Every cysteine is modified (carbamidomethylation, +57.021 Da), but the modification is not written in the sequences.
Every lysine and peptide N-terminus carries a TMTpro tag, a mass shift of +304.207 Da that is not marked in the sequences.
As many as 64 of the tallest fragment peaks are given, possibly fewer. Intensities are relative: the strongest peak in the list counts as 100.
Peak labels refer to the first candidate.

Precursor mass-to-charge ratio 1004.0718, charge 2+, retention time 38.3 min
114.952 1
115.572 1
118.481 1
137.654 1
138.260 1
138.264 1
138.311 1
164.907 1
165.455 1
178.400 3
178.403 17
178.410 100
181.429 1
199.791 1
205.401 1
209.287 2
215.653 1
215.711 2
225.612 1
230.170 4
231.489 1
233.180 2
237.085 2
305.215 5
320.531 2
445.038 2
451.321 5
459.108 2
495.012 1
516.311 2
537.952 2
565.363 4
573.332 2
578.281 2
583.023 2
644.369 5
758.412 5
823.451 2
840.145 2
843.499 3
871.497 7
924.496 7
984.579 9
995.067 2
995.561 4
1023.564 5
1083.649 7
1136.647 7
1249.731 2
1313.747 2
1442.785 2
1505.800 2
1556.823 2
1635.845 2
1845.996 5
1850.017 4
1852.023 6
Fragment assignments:
  451.32 y1+ +K
  565.36 y2+ +N
  823.45 y4+ +EE
  924.50 y5+ +T
  1023.56 y6+ +V
  1136.65 y7+ +L
  1249.73 y8+ +I
  516.31 b2+ +PN
  573.33 b3+ +G
  644.37 b4+ +A
  758.41 b5+ +N
  871.50 b6+ +I
  984.58 b7+ +L
  1083.65 b8+ +V
  1313.75 b10+ +TE
  1442.79 b11+ +E
  1556.82 b12+ +N
  843.50 a6+
  995.07 parent-H2O++
  995.56 parent-NH3++
  305.22 cleaved tag
Matches:
  PNGANILVTEENK, probability 99%
Modified residues: only the fixed ones
Formula: C75[13C]14H149N19[15N]4O28
Monoisotopic mass: 2006.1293 Da
Error: -0.2 ppm
Matched intensity: 33%
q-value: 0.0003

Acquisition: The sample comes from Homo sapiens. Sample details: strain: HCT116; material: cell lysate; extract: soluble fraction after 48-58 °C heat gradient; multiplexed treatments: water control, O-acetyl-ADP-ribose, ADP-ribose, nicotinamide, NAD, AMP (1 mM each). The peptides result from digestion with trypsin. Fragmentation: HCD; instrument: Orbitrap Fusion Lumos.